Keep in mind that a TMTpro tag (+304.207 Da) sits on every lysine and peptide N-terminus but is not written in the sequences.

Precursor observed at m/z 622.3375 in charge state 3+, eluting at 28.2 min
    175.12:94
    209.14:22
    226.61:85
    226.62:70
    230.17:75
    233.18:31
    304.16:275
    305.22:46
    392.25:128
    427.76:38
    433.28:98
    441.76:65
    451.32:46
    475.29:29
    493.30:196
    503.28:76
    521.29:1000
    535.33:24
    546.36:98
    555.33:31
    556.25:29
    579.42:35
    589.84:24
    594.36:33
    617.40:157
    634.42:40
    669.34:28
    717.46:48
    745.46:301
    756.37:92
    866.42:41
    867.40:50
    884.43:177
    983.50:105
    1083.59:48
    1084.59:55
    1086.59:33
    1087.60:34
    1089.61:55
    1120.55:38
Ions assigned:
175.12: y1
304.16: y2
305.22: whole tag
433.28: b1
441.76: b5++
546.36: b2
555.33: b7++
556.25: y4
589.84: b8-H2O++
617.40: b3
669.34: y5
717.46: a4
745.46: b4
756.37: y6
866.42: y7-H2O
867.40: y7-NH3
884.43: y7
983.50: y8
1120.55: y9
Candidate peptides:
#1 QLAQHVQSLHDER (prob. 90%)
Modifications: only the fixed ones | Molecular formula: C73[13C]7H130N24[15N]2O25 | Error: +1.6 ppm | Neutral mass: 1863.991 Da | Order not fixed by the main ion series: H10-D11

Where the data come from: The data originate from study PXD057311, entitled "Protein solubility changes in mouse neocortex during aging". organism=Mus musculus. Sample details: run type: fraction series; material: neocortex; fraction: basic pH fraction 64. Digest: trypsin. Acquisition: HCD on Orbitrap Exploris 480.